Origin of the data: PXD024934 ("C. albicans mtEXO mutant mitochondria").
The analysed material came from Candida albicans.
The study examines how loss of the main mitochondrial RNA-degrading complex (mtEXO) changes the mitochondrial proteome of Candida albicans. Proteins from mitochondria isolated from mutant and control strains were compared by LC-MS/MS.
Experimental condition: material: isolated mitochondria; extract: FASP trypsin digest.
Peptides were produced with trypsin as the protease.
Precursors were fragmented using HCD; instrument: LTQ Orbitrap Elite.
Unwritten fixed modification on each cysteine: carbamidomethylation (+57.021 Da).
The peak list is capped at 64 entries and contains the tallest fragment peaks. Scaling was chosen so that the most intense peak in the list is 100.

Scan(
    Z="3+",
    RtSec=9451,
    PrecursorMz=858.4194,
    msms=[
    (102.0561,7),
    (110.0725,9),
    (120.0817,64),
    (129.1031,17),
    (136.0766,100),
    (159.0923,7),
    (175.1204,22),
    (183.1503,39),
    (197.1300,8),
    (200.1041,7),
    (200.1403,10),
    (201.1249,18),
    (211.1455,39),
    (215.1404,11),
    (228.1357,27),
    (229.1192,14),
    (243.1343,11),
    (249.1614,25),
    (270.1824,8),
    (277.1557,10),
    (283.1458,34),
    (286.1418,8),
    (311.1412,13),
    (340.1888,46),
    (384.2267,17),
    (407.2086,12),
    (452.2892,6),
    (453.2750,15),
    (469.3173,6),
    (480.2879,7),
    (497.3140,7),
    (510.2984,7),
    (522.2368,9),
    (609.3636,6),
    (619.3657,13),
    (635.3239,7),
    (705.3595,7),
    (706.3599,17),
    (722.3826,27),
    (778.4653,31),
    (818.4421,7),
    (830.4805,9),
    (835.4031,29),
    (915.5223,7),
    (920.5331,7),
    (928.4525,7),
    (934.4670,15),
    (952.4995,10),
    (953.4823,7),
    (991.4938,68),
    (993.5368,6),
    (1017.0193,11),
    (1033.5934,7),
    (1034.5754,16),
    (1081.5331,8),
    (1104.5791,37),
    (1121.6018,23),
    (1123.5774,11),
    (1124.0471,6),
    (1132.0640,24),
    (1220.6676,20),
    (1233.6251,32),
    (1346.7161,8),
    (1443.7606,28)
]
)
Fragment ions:
175.1204: y(1) +R
778.4653: y(6)
952.4995: y(16)(2+)
1017.0193: y(17)(2+) +E
1081.5331: y(18)(2+) +E
1132.0640: y(19)(2+) +T
311.1412: b(2) +FY
283.1458: a(2)
102.0561: immonium E
120.0817: immonium F
136.0766: immonium Y
Suggested sequence: FYTEEGNLDLVYNNTPVFFIR and a sodium ion in place of a proton (+21.982 Da), position not fixed by the fragments
Certainty: 0.40
Runners-up: other (0.60)
Neutral mass: 2572.236 Da